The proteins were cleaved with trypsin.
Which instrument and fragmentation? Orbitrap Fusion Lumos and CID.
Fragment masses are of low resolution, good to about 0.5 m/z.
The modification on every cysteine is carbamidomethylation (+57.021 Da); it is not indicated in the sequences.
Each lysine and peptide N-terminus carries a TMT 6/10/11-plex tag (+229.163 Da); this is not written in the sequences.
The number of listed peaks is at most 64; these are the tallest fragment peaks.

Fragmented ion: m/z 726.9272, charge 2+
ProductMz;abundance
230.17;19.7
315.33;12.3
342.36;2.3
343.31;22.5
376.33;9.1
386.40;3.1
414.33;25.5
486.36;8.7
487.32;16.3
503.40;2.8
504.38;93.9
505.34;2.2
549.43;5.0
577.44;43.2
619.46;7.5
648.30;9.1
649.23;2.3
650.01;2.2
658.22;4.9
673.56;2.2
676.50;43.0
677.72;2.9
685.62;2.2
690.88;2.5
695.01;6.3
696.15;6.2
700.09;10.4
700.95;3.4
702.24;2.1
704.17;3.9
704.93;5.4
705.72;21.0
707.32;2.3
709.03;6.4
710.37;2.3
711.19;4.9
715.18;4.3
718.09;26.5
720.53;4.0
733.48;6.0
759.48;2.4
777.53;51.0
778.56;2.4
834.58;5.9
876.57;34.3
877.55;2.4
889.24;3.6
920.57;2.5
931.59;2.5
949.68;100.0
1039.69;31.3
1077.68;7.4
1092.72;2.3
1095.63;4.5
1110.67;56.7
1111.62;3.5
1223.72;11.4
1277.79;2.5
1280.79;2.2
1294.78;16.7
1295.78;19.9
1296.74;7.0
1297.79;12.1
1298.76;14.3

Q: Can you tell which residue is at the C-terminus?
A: Lysine [K].

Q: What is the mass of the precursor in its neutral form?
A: That works out to 1451.840 Da: (m/z − 1.00728) × 2.

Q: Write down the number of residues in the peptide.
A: Its length is 9 residues.

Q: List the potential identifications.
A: IAYVGTDQK, high, 99%

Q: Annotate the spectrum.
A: 376.33 (y1) | 504.38 (y2) | 619.46 (y3) | 720.53 (y4) | 777.53 (y5) | 876.57 (y6) | 1039.69 (y7) | 1110.67 (y8) | 343.31 (b1) | 414.33 (b2) | 577.44 (b3) | 676.50 (b4) | 733.48 (b5) | 834.58 (b6) | 949.68 (b7) | 1077.68 (b8) | 486.36 (y2-H2O) | 487.32 (y2-NH3) | 759.48 (y5-H2O) | 1092.72 (y8-H2O) | 931.59 (b7-H2O) | 315.33 (a1) | 386.40 (a2) | 549.43 (a3) | 718.09 (precursor-H2O++) | 505.34 (y2 iso1) | 778.56 (y5 iso1) | 877.55 (y6 iso1) | 1111.62 (y8 iso1)